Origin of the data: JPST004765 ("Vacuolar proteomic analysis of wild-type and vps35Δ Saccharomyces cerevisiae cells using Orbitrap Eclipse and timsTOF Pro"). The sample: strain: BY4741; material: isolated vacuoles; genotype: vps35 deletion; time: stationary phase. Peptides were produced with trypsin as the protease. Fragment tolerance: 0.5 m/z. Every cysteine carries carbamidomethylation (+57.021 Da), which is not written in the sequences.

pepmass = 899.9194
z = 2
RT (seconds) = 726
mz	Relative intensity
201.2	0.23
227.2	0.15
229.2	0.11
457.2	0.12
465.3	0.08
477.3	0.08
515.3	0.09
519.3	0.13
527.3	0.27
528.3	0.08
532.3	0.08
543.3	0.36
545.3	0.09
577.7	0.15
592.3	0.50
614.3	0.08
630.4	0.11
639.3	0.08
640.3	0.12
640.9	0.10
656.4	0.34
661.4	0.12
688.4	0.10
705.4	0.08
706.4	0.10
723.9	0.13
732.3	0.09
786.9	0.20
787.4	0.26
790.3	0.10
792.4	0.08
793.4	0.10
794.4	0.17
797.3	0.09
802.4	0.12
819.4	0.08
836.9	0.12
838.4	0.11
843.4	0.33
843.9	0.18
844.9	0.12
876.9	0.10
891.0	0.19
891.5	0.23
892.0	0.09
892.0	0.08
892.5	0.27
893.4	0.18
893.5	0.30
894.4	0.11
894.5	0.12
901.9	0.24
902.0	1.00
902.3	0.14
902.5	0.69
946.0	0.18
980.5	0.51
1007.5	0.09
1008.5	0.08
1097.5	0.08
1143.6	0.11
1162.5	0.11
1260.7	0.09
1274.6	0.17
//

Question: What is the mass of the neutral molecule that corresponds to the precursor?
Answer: Mass (neutral) 1797.824 Da, computed as (m/z − 1.00728) × 2.

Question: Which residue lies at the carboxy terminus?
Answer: Lysine (K).

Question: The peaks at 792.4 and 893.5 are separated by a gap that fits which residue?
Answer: A difference of 101.1 is observed; it matches threonine (T), residue mass 101.0.

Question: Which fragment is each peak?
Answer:
477.3 y4
592.3 y5
705.4 y6
792.4 y7
893.5 y8
980.5 y9
1143.6 y10
786.9 y14^2+
843.4 y15^2+
227.2 b2
527.3 b5
656.4 b6
819.4 b7
1007.5 b9
688.4 y6-NH3
639.3 b6-NH3
802.4 b7-NH3
891.0 p-H2O^2+
528.3 b5 13C
894.4 y8 13C

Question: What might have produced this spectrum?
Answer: IIGNEEYSTSIDSQDK
Chance of being right: 99%
Competing matches: none